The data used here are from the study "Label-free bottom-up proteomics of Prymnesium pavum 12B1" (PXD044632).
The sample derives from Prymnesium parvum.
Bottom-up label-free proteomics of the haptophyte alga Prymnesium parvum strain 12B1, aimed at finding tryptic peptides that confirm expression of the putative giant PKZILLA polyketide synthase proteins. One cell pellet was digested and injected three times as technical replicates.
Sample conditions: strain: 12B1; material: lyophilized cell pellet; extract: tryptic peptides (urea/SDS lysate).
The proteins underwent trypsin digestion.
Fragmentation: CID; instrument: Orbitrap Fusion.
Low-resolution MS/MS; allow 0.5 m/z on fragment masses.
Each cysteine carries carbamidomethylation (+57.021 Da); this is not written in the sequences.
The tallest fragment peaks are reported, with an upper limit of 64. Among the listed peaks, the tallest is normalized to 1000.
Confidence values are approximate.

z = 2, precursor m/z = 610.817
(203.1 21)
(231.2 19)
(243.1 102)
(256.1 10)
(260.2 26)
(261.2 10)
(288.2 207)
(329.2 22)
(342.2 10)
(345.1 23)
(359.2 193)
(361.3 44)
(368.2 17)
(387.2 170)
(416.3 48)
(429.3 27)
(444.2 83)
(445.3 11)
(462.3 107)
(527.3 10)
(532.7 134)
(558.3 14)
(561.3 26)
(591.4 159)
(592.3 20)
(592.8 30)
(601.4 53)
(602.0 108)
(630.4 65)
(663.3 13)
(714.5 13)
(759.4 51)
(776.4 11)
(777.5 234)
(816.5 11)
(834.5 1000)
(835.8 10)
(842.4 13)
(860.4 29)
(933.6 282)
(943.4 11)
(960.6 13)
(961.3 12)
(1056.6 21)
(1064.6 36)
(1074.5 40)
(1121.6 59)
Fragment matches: y3 +TLK 361.3, y4 +T 462.3, y5 +E 591.4, y6 +W 777.5, y7 +G 834.5, y8 +V 933.6, y9 +M 1064.6, y9(2+) 532.7, y10 +G 1121.6, y10(2+) 561.3, b3 +VGM 288.2, b4 +V 387.2, b5 +G 444.2, b6 +W 630.4, b8 +ET 860.4, b10 +TL 1074.5, y2-NH3 243.1, y7-H2O 816.5, b10-H2O 1056.6, a4 359.2, a5 416.3, parent-H2O(2+) 602.0, y5 iso1 592.3
Putative IDs: {"VGMVGWETTLK": "99%"}
Calculated mass: 1219.6271 Da | Share of listed intensity explained: 88% | Backbone bonds with an ion: 9 of 10 | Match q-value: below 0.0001 | Protein's organism: Prymnesium parvum